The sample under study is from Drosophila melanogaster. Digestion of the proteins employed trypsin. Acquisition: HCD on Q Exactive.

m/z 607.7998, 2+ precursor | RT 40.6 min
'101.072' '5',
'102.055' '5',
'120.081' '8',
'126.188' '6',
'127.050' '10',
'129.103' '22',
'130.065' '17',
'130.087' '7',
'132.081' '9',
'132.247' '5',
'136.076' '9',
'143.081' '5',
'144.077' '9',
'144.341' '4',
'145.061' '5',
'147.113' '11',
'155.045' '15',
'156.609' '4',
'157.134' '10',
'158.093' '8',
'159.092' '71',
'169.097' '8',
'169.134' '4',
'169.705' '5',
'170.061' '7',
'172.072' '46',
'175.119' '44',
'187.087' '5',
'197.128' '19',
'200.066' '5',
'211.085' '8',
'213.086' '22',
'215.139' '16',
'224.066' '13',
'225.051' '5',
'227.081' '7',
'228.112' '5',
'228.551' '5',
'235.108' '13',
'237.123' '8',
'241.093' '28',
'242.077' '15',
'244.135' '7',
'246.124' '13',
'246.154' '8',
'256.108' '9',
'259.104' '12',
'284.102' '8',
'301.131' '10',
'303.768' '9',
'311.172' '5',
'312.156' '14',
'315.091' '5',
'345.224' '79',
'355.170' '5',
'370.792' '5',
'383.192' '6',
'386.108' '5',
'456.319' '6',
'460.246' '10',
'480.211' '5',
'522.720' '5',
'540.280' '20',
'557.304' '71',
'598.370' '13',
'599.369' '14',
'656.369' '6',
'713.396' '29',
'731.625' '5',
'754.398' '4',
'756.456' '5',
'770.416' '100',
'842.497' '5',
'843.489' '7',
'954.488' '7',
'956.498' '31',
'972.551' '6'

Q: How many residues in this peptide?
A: Peptide length = 12 residues.

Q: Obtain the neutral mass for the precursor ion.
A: Taking the proton mass 1.00728 off the m/z and then multiplying by 2 gives 1213.585 Da.

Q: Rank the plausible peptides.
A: NGSWGGVPDVAR [very high, 99%]

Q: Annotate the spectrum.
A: 175.119 (y1); 246.154 (y2); 345.224 (y3); 460.246 (y4); 557.304 (y5); 656.369 (y6); 713.396 (y7); 770.416 (y8); 956.498 (y9); 172.072 (b2); 259.104 (b3); 158.093 (y1-NH3); 540.280 (y5-NH3); 155.045 (b2-NH3); 241.093 (b3-H2O); 242.077 (b3-NH3); 144.077 (a2); 127.050 (GS-H2O internal); 145.061 (GS internal); 169.134 (VP-CO internal); 197.128 (VP internal); 213.086 (PD internal); 301.131 (WGG internal); 311.172 (GGVP internal); 312.156 (VPD internal); 383.192 (PDVA internal); 159.092 (imm(W))

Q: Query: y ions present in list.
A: y1, y2, y3, y4, y5, y6, y7, y8 and y9.

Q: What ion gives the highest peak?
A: Identity of m/z 770.416: y8 - the last 8 residues (GGVPDVAR), charge 1+.

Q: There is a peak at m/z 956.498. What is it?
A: The ion at m/z 956.498 is y9, corresponding to the last 9 residues (WGGVPDVAR), charge 1+.